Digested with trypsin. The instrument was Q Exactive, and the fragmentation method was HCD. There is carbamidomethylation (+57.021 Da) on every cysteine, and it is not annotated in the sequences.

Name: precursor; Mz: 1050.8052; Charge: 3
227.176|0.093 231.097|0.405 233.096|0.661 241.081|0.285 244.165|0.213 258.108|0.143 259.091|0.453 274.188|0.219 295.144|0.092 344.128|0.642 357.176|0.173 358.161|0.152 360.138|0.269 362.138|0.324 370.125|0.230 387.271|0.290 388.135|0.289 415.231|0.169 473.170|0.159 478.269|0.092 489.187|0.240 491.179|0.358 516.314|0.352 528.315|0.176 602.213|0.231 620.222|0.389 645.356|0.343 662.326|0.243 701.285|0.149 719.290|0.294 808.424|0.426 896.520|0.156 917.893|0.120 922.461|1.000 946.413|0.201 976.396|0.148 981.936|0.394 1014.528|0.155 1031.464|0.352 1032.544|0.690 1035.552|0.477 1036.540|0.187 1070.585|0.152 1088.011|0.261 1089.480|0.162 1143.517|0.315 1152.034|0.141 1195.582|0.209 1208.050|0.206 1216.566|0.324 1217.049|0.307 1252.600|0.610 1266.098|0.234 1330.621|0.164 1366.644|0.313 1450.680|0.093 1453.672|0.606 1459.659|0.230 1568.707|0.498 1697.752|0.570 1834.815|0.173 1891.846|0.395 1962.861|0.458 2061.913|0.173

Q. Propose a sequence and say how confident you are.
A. MTEEEVEQLVAGHEDSNGCINYEELVR
Chance of being right: 99%

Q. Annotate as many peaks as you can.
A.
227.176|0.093[none] 231.097|0.405[internal TE] 233.096|0.661[b2] 241.081|0.285[internal EE-H2O] 244.165|0.213[none] 258.108|0.143[internal EQ] 259.091|0.453[internal EE] 274.188|0.219[y2] 295.144|0.092[none] 344.128|0.642[b3-H2O] 357.176|0.173[internal VEQ] 358.161|0.152[internal EEV] 360.138|0.269[internal TEE] 362.138|0.324[b3] 370.125|0.230[internal EEE-H2O] 387.271|0.290[y3] 388.135|0.289[internal EEE] 415.231|0.169[none] 473.170|0.159[b4-H2O] 478.269|0.092[none] 489.187|0.240[internal TEEE] 491.179|0.358[b4] 516.314|0.352[y4] 528.315|0.176[none] 602.213|0.231[b5-H2O] 620.222|0.389[b5] 645.356|0.343[y5] 662.326|0.243[none] 701.285|0.149[b6-H2O] 719.290|0.294[b6] 808.424|0.426[y6] 896.520|0.156[none] 917.893|0.120[y15(2+)] 922.461|1.000[y7] 946.413|0.201[y16(2+)] 976.396|0.148[b8] 981.936|0.394[y17(2+)] 1014.528|0.155[none] 1031.464|0.352[y18(2+)] 1032.544|0.690[none] 1035.552|0.477[y8] 1036.540|0.187[none] 1070.585|0.152[none] 1088.011|0.261[y19(2+)] 1089.480|0.162[b9] 1143.517|0.315[y20-NH3(2+)] 1152.034|0.141[y20(2+)] 1195.582|0.209[y9] 1208.050|0.206[y21-NH3(2+)] 1216.566|0.324[y21(2+)] 1217.049|0.307[none] 1252.600|0.610[y10] 1266.098|0.234[y22(2+)] 1330.621|0.164[y23(2+)] 1366.644|0.313[y11] 1450.680|0.093[none] 1453.672|0.606[b13] 1459.659|0.230[y25(2+)] 1568.707|0.498[y13] 1697.752|0.570[b15] 1834.815|0.173[y15] 1891.846|0.395[y16] 1962.861|0.458[y17] 2061.913|0.173[y18]